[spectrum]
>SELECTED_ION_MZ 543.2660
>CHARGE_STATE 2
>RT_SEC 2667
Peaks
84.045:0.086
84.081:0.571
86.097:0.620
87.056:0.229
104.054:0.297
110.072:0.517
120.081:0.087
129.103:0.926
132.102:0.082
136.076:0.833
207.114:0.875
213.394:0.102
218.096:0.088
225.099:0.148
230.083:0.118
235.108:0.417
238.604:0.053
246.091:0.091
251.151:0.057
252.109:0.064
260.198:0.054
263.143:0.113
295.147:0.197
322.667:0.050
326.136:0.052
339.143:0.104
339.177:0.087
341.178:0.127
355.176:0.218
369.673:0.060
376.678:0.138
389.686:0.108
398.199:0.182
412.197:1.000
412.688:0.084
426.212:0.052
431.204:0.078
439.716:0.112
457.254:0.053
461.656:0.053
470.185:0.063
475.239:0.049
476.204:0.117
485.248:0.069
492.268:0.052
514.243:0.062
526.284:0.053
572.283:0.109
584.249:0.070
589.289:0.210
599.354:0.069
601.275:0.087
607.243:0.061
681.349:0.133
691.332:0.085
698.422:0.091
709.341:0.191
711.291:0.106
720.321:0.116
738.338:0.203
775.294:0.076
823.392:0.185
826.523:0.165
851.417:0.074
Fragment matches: 132.102: y1 +I | 263.143: y2 +M | 514.243: y4 +HN | 601.275: y5 +S | 738.338: y6 +H | 369.673: y6++ | 851.417: y7 +L | 426.212: y7++ | 235.108: b2 +AY | 485.248: b4 +LH | 572.283: b5 +S | 709.341: b6 +H | 355.176: b6++ | 823.392: b7 +N | 412.197: b7++ | 584.249: y5-NH3 | 720.321: y6-H2O | 691.332: b6-H2O | 207.114: a2 | 457.254: a4 | 681.349: a6 | 218.096: internal NM-CO | 225.099: internal HS | 246.091: internal NM | 251.151: internal LH | 252.109: internal HN | 339.143: internal SHN | 470.185: internal SHNM | 475.239: internal LHSH | 476.204: internal HSHN | 86.097: Imm-L/I | 87.056: Imm-N | 104.054: Imm-M | 110.072: Imm-H | 136.076: Imm-Y
Best candidate: AYLHSHNMI
ID confidence: 0.99
PTMs: none
Calculated monoisotopic mass: 1084.5124 Da
Precursor mass error: +4.6 ppm
Bonds covered: 7 of 8
Protein: Serine/threonine-protein kinase TAO2 (TAOK2, Q9UL54)
Organism: Homo sapiens
Neutral mass: 1084.517 Da

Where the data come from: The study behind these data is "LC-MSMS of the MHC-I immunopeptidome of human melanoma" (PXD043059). Origin (species): Homo sapiens. Sample conditions: extract: MHC class I immunoprecipitated peptides. No digest: the peptides were measured without adding a protease. The experiment used orbitrap as its mass spectrometer.